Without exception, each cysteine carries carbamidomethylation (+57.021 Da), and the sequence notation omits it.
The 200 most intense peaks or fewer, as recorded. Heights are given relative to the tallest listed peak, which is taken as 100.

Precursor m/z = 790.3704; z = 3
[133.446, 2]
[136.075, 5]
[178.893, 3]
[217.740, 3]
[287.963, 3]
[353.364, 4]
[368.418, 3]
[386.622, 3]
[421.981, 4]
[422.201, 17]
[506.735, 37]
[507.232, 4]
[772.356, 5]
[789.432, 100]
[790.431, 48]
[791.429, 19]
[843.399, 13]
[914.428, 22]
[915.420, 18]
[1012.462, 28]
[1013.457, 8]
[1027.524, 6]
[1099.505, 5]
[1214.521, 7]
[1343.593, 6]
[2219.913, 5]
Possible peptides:
  YPPSQAQAALQDSPPEEYSYK (good, 85%)
Elemental formula: C106H153N25O37 | Calculated monoisotopic mass: 2368.0859 Da | Share of listed intensity explained: 42% | Taxon: Homo sapiens
Fragment ions: 136.075 is imm Y | 506.735 is y8++ | 507.232 is y8++ isotope | 772.356 is b7 | 843.399 is b8 | 914.428 is b9 | 915.420 is y7 | 1012.462 is y8 | 1013.457 is y8 isotope | 1027.524 is b10 | 1099.505 is y9 | 1214.521 is y10

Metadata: Sample source (organism): Homo sapiens. The peptides come from proteins digested with trypsin. Fragmentation type: HCD.